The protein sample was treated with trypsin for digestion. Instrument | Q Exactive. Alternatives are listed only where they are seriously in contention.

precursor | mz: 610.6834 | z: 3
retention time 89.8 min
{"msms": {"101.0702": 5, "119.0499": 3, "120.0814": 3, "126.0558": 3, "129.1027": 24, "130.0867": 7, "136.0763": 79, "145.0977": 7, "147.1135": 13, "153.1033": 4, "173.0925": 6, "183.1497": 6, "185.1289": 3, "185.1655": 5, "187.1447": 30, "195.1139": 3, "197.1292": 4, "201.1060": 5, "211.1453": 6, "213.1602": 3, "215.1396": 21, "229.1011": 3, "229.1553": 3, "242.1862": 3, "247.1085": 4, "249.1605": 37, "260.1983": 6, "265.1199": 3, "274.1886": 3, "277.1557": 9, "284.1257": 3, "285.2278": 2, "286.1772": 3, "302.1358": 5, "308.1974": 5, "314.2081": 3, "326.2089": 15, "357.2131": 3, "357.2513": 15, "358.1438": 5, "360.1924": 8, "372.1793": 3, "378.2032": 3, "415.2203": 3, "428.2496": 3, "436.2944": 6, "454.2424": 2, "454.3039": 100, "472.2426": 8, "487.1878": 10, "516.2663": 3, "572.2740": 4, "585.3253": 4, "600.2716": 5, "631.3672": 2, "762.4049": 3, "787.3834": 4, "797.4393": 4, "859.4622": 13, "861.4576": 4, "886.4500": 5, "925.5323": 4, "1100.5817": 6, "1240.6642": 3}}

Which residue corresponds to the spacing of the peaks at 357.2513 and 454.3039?
They sit 97.0526 apart, and that matches proline (P) (residue mass 97.0528).

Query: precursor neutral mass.
Subtract 1.00728 from the m/z and multiply the result by 3: 1829.028 Da.

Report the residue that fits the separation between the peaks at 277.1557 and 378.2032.
The distance between the peaks is 101.0475, which fits the residue mass of threonine (T), 101.0477.

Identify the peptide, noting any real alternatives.
LYTLVSDIKDLDPPIK - 99%

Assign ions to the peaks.
mz,ion
147.11,y1
260.20,y2
357.25,y3
454.30,y4
797.44,y7
925.53,y8
277.16,b2
378.20,b3
129.10,y1-H2O
130.09,y1-NH3
242.19,y2-H2O
436.29,y4-H2O
360.19,b3-H2O
249.16,a2
183.15,int. PI-CO
185.17,int. LV-CO
187.14,int. TL-CO
195.11,int. PP
197.13,int. TL-H2O
211.15,int. PI
213.16,int. LV
215.14,int. TL
247.11,int. YT-H2O
265.12,int. YT
284.13,int. VSD-H2O
302.14,int. VSD
308.20,int. PPI
314.21,int. TLV
415.22,int. LVSD
472.24,int. DIKD
136.08,immonium Y
Further peaks fit a co-eluting peptide: TALAAEQLGIPMEELLK (3+, m/z 609.67): b2 173.09, b3 286.18, b4 357.21, b5 428.25, y5 631.37, y6 762.40, y7 859.46